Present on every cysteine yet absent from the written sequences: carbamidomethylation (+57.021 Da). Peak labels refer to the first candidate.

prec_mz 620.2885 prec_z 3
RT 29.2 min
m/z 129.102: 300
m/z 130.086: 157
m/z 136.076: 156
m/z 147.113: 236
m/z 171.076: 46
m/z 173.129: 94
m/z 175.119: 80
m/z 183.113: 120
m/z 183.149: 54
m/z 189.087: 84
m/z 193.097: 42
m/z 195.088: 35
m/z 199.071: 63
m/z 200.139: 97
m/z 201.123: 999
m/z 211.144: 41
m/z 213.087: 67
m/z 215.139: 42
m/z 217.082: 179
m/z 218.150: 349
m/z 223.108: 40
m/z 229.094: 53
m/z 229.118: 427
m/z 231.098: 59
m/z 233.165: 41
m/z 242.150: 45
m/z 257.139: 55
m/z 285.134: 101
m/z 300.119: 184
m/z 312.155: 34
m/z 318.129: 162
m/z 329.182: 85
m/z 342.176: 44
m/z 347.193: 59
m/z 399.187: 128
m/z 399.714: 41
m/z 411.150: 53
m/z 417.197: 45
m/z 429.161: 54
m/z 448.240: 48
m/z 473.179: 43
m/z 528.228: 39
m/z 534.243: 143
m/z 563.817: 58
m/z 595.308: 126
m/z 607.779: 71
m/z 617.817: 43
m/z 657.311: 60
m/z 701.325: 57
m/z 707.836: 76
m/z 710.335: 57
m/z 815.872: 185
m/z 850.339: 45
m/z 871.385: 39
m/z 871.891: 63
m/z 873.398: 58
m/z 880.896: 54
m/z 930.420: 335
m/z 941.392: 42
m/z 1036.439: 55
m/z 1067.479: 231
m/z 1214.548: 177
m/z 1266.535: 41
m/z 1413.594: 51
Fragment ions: 129.10 y(1)-H2O, 130.09 y(1)-NH3, 136.08 imm. Y, 147.11 y(1), 189.09 int. ES-CO, 195.09 int. HG, 199.07 int. ES-H2O, 200.14 y(2)-H2O, 201.12 a(2), 213.09 int. ET-H2O, 217.08 int. ES, 218.15 y(2), 229.12 b(2), 231.10 int. ET, 257.14 int. FH-CO, 285.13 int. FH, 300.12 int. SET-H2O, 318.13 int. SET, 329.18 y(3)-H2O, 347.19 y(3), 417.20 int. SETV, 448.24 y(4), 473.18 int. HGYD, 528.23 b(5)-H2O, 534.24 y(9)^2+, 595.31 y(5), 607.78 y(10)^2+, 657.31 y(11)^2+, 707.84 y(12)^2+, 710.34 y(6), 815.87 y(14)^2+, 871.39 y(15)-H2O^2+, 871.89 y(15)-H2O^2+ 13C, 873.40 y(7), 930.42 y(8), 1067.48 y(9), 1214.55 y(10)
Proposed peptide: VESETVFHGYDFTEAK
Est. probability: 99%
Mods: none
Formula: C84H119N19O29
Cleavages seen: 13 of 15
Protein match: Alanine--tRNA ligase (alaS, B6ENH9)
Residues: 450-465
Species: Aliivibrio salmonicida
Precursor neutral mass: 1857.844 Da
Residues the ladder does not order: V1-E2, S3-E4

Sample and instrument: This one is from Aliivibrio salmonicida LFI1238. The protease here was trypsin. The measurements used Q Exactive as the mass spectrometer and HCD for fragmentation.